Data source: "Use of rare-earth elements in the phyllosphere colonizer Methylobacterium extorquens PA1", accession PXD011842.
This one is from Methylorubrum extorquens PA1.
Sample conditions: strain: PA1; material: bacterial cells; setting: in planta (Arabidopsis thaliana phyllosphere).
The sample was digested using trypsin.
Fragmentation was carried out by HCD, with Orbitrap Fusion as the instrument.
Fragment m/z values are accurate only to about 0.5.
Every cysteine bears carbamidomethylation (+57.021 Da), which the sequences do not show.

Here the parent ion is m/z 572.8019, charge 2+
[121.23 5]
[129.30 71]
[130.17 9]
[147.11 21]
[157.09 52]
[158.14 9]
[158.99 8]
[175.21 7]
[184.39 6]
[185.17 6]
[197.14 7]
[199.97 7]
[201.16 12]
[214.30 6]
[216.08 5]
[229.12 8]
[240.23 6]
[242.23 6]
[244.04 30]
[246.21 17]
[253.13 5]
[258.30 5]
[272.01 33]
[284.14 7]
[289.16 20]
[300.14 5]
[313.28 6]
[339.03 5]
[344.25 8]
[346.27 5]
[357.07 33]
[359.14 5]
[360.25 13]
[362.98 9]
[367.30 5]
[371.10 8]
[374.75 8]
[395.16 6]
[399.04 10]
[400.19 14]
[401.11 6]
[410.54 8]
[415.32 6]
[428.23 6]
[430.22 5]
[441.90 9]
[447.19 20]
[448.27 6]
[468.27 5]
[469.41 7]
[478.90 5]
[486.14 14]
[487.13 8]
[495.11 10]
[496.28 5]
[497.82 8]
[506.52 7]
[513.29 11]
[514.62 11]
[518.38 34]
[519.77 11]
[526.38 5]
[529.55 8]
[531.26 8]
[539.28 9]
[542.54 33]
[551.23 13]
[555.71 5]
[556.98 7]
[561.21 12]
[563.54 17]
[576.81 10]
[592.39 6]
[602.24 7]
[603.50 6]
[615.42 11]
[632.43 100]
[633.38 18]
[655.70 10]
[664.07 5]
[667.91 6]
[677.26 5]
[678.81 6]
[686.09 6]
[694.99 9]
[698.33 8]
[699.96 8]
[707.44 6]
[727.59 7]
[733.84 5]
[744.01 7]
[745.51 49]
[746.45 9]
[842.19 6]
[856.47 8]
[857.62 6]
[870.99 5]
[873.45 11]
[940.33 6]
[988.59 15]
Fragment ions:
| m/z | ion |
|---|---|
| 129.30 | a1 or y1-18 |
| 147.11 | y1 |
| 157.09 | b1 |
| 246.21 | y2 |
| 272.01 | b2 |
| 360.25 | y3 |
| 400.19 | b3 |
| 430.22 | y4-17 |
| 447.19 | y4 |
| 448.27 | y4+i |
| 513.29 | b4 |
| 518.38 | y5 |
| 632.43 | y6 |
| 633.38 | y6+i |
| 698.33 | b6 |
| 745.51 | y7 |
| 746.45 | y7+i |
| 856.47 | y8-17 |
| 873.45 | y8 |
| 988.59 | y9 |
Sequences that fit: {"(carb)-LDQINASNVK": "fairly confident"}
Matched intensity: 43%
Bonds covered: 9 of 9
Observed mass: 1143.589 Da
Stretches of unproven order: none